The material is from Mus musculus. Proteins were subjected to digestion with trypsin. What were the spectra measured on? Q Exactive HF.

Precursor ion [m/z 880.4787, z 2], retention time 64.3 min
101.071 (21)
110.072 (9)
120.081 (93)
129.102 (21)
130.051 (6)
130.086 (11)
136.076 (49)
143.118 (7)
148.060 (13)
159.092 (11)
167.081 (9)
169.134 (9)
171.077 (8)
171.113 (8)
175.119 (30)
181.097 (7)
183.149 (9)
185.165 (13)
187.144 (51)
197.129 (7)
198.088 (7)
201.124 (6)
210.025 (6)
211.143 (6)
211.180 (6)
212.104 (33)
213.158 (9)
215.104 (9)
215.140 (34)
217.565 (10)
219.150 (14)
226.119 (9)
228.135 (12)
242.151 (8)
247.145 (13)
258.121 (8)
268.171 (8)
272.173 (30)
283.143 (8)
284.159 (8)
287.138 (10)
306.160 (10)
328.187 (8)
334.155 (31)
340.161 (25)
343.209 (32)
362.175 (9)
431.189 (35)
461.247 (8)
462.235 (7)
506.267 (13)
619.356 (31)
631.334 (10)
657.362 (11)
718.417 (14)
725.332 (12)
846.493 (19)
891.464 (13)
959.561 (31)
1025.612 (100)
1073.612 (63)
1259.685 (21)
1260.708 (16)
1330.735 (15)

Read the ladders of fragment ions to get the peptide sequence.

At charge 2+, a precursor m/z of 880.4787 gives a neutral mass of 1758.943 Da.

Take water plus a proton (19.018) as the start and read the y series from the C-terminus:
y1 175.119: +156.101 = R
y2 272.173: +97.054 = P
y3 343.209: +71.036 = A
y4 506.267: +163.058 = Y
y5 619.356: +113.089 = L/I
y6 718.417: +99.061 = V
y7 846.493: +128.076 = Q
y8 959.561: +113.068 = L/I
y9 1073.612: +114.051 = N
y10 1259.685: +186.073 = W
y11 1330.735: +71.050 = A
The last y ion falls 429.22 short of MH+, which corresponds to a stretch of undetermined residues

Combined: <429.22>AWNLQVLYAPR. These steps give only the mass of each gap. Each L may be isoleucine.

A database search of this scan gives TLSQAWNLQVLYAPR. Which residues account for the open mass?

Gap 429.22 -> TLSQ (429.222)
Peptide mass: 1758.942 Da (calculated).

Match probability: 99%
Ion assignments:
immonium Q 101.071
immonium Y 136.076
immonium W 159.092
y1 175.119
a2 187.144
b2-H2O 197.129
b2 215.140
y2 272.173
b3-H2O 284.159
int. SQA 287.138
y3 343.209
y4 506.267
y5 619.356
y11-NH3 2+ 657.362
y6 718.417
y7 846.493
y8 959.561
y9 1073.612
y10 1259.685
y11 1330.735